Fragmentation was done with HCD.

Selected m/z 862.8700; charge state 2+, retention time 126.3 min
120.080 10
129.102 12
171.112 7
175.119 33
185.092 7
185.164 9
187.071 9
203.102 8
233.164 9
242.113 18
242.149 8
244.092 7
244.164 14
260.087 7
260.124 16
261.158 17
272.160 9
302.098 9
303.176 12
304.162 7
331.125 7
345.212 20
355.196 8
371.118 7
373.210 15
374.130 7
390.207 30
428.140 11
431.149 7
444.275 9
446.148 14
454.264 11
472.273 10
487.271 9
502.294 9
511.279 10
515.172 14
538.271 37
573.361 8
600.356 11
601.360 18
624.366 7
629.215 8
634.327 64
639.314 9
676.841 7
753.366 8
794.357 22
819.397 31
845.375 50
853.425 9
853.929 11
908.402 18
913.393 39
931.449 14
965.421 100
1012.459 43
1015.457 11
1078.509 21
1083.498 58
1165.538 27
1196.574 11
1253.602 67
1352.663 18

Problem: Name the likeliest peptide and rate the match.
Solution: [+43.0058]-AGSDGESIGNC[+57.0215]PFSQR
Confidence: almost certain, 99%

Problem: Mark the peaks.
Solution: immonium F at 120.080, y1 at 175.119, internal GSD at 260.087, internal DGE at 302.098, y2 at 303.176, b4 at 374.130, y3 at 390.207, b5 at 431.149, b7-H2O at 629.215, y5 at 634.327, y6 at 794.357, y7 at 908.402, y8 at 965.421, y9 at 1078.509, y10 at 1165.538

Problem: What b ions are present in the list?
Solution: b4 and b5.

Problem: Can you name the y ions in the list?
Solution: y1, y2, y3, y5, y6, y7, y8, y9 and y10.

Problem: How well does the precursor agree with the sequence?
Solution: The computed m/z is 862.8683; the error is therefore +2.0 ppm.

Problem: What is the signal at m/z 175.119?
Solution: That's y1 at m/z 175.119, in other words the last residue (R), charge 1+.